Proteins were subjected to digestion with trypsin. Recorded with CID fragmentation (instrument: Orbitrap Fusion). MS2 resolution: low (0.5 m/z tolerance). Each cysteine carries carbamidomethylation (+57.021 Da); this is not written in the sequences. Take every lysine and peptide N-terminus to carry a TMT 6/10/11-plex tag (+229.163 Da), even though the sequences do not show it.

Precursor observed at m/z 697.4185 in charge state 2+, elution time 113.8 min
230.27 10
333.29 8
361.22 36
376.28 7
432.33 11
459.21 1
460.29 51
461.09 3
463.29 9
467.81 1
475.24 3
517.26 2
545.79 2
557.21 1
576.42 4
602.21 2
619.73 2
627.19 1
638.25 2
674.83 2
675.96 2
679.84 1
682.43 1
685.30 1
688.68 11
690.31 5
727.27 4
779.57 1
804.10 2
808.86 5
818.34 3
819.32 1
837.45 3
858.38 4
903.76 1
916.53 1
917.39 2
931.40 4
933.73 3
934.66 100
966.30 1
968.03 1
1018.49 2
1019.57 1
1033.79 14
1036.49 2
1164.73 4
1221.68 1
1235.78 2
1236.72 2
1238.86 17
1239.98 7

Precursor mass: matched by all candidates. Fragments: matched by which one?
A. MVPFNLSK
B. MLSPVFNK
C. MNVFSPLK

Final answer: A, MVPFNLSK. Matched b and y ions: 15 for A, 6 for B and 8 for C.

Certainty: 99%
Assignments: 934.66 y6, 460.29 b2, 361.22 b1, 1033.79 y7, 432.33 a2, 688.68 precursor-H2O 2+, 463.29 y2, 333.29 a1, 376.28 y1, 690.31 y4, 931.40 b6, 576.42 y3, 818.34 b5, 461.09 b2 isotope, 837.45 y5, 517.26 y7 2+, 1018.49 b7, 819.32 b5 isotope, 1019.57 b7 isotope